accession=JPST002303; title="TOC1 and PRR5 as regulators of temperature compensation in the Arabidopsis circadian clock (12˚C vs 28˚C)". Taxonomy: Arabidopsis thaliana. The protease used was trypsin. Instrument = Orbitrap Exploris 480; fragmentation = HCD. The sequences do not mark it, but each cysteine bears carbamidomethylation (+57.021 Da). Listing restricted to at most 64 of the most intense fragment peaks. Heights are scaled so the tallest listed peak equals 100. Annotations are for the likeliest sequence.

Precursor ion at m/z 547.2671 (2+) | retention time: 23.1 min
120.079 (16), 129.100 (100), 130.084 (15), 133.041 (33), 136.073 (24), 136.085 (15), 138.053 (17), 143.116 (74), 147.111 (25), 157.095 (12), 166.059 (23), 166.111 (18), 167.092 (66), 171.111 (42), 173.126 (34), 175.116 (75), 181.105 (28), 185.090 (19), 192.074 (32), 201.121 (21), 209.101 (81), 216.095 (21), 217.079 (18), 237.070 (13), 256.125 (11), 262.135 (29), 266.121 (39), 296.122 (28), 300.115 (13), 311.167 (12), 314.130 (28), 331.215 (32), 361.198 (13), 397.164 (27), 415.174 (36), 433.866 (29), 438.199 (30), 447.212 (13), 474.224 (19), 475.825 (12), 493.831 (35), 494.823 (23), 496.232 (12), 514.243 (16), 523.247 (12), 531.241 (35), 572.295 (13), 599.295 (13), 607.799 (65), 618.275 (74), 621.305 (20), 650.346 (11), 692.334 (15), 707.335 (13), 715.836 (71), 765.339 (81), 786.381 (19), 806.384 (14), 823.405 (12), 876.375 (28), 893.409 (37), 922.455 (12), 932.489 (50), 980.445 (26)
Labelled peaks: 120.079: imm(F), 173.126: a2, 175.116: y1, 201.121: b2, 300.115: internal PSD, 311.167: b3-H2O, 438.199: y8-H2O++, 474.224: y4, 531.241: y5, 618.275: y6, 765.339: y7, 786.381: b8-H2O, 876.375: y8-NH3, 893.409: y8, 980.445: y9
Likeliest peptide: LSQFSGPSDR - confident
Mass error: -0.3 ppm; Matched intensity: 27%; Bonds covered: 7 of 9; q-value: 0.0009; Order not fixed by the main ion series: P7-D9